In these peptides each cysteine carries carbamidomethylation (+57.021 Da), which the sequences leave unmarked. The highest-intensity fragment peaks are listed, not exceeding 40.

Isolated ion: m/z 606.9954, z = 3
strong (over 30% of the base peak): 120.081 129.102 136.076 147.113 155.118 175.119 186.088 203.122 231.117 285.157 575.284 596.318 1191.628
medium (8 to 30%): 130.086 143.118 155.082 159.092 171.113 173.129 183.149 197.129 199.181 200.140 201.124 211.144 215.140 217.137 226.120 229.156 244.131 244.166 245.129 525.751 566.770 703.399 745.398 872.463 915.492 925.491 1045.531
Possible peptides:
1) VMVANLPYDLKEDALK, 90%
Precursor error: +2.6 ppm
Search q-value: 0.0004
Precursor neutral mass: 1817.964 Da
Order not shown by the fragments: V1-M2, A4-L6, P7-L10, K11-L15
Assignments:
129.102 y1-H2O
130.086 y1-NH3
136.076 Y immonium
147.113 y1
203.122 a2
231.117 b2
285.157 internal VAN
596.318 y10++
703.399 y6
745.398 y13++
1191.628 y10

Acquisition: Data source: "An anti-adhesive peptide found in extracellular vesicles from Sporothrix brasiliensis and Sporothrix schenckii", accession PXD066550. The sample derives from Sporothrix sp. Extracellular vesicles were isolated from two sporotrichosis agents, Sporothrix brasiliensis and Sporothrix schenckii, grown on solid medium, and their protein cargo was characterised by label-free proteomics to find shared and species-specific components. Three biological replicates per species were run, mostly in technical duplicate. Protein cleavage by trypsin. These are HCD spectra acquired on Orbitrap Exploris 480.